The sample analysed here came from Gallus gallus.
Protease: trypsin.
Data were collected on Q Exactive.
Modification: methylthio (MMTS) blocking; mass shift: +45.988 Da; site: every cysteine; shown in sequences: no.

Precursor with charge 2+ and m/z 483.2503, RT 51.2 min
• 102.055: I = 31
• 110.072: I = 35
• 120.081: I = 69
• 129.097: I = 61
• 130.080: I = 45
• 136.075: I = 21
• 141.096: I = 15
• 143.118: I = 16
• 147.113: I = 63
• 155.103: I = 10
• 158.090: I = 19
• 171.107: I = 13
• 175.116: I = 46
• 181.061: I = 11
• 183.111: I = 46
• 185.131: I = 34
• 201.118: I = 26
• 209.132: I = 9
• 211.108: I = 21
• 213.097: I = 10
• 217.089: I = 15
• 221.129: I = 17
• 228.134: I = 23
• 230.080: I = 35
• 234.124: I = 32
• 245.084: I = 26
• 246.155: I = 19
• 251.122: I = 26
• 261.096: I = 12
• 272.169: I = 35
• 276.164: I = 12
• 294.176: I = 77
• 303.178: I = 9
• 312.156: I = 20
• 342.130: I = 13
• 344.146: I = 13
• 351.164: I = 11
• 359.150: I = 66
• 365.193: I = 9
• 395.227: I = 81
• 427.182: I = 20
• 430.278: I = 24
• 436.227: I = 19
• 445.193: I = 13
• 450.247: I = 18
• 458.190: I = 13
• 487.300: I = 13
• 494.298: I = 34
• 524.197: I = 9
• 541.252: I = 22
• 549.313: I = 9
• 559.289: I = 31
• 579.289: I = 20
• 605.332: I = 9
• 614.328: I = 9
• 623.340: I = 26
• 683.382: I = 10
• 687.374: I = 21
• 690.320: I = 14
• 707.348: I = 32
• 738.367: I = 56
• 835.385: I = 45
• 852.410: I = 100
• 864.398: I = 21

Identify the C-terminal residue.
K, that is, lysine.

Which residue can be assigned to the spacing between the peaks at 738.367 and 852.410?
Observed difference: 114.043. Matching residue: asparagine (N). Residue mass: 114.043.

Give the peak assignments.
m/z 147.11: y1
m/z 395.23: y3
m/z 494.30: y4
m/z 623.34: y5
m/z 738.37: y6
m/z 852.41: y7
m/z 228.13: b2
m/z 605.33: y5-H2O
m/z 835.39: y7-NH3
m/z 211.11: b2-NH3
m/z 344.15: internal DEV
m/z 445.19: internal DEVT
m/z 458.19: internal NDEV
m/z 102.06: E immonium
m/z 120.08: F immonium

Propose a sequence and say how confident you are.
INDEVTFK, 0.99

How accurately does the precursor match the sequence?
The m/z should be 483.2506 in theory, so the error is -0.5 ppm.

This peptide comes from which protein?
Integrin beta (ITGB2, A0A8V0YJ29), residues 437 to 444 (other genes whose proteins hold it: 1).

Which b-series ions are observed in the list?
b2.

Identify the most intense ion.
m/z 852.410 = y7; the last 7 residues (NDEVTFK), charge 1+.